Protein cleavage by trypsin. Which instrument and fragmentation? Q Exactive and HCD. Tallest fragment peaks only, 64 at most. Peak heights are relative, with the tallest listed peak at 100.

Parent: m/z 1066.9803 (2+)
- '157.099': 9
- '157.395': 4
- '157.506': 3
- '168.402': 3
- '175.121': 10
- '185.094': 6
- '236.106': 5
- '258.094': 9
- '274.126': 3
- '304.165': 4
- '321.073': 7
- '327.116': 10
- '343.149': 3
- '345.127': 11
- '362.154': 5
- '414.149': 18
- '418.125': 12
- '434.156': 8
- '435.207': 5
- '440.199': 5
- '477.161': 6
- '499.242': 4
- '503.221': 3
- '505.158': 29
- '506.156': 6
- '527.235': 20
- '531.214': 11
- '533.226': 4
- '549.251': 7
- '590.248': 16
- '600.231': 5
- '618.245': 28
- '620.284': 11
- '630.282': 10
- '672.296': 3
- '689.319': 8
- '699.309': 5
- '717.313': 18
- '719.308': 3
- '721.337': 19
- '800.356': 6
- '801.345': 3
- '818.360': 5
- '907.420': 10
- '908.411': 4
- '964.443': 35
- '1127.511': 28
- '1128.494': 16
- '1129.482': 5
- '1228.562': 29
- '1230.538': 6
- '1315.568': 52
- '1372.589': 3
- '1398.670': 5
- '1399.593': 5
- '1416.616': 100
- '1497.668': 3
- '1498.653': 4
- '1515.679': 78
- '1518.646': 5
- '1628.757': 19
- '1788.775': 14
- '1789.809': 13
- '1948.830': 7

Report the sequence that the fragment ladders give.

The precursor's neutral mass is 2131.946 Da, given m/z 1066.9803 and charge 2+.

From a start of water plus a proton (19.018), the y ions read from the C-terminal end:
y1 175.121: +156.103 = R
y2 304.165: +129.044 = E
y3 435.207: +131.042 = M
y4 549.251: +114.044 = N
y5 620.284: +71.033 = A
y6 721.337: +101.053 = T
y7 907.420: +186.083 = W
y8 964.443: +57.023 = G
y9 1127.511: +163.068 = Y
y10 1228.562: +101.051 = T
Gap from the last y ion to MH+: 904.39 = a stretch of undetermined residues

From the N-terminus, the b series, with one proton (1.007) as its origin:
b2 185.094: +184.087 = a gap that could be P + S
b3 345.127: +160.033 = C(+57.02)
b4 505.158: +160.031 = C(+57.02)
b5 618.245: +113.087 = L/I
b6 717.313: +99.068 = V
b7 818.360: +101.047 = T

Joining the ladders at b 818.360 and y 1228.562: 87.04 = S

Partial sequence: (184.087 Da)C(cam)C(cam)LVTSTYGWTANMER. Read L as L or I.

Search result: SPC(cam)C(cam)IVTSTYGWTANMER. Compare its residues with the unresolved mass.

SP accounts for the 184.087 gap (calc. 184.085).
Total: 2131.913 Da calculated, 2131.946 Da from the precursor.

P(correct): 0.99
Marked peaks: a2 (157.10) | y1 (175.12) | b2 (185.09) | int PC(cam) (258.09) | int C(cam)I (274.13) | y2 (304.17) | int C(cam)C(cam) (321.07) | b3-H2O (327.12) | b3 (345.13) | int PC(cam)C(cam) (418.13) | int C(cam)C(cam)I (434.16) | y3 (435.21) | a4 (477.16) | b4 (505.16) | int PC(cam)C(cam)I (531.21) | int C(cam)C(cam)IV (533.23) | y4 (549.25) | a5 (590.25) | b5-H2O (600.23) | b5 (618.25) | y5 (620.28) | int PC(cam)C(cam)IV (630.28) | a6 (689.32) | b6-H2O (699.31) | b6 (717.31) | y6 (721.34) | b7-H2O (800.36) | b7 (818.36) | y7 (907.42) | y8 (964.44) | y9 (1127.51) | y10 (1228.56) | y11 (1315.57) | y12-NH3 (1399.59) | y12 (1416.62) | y16 (1948.83)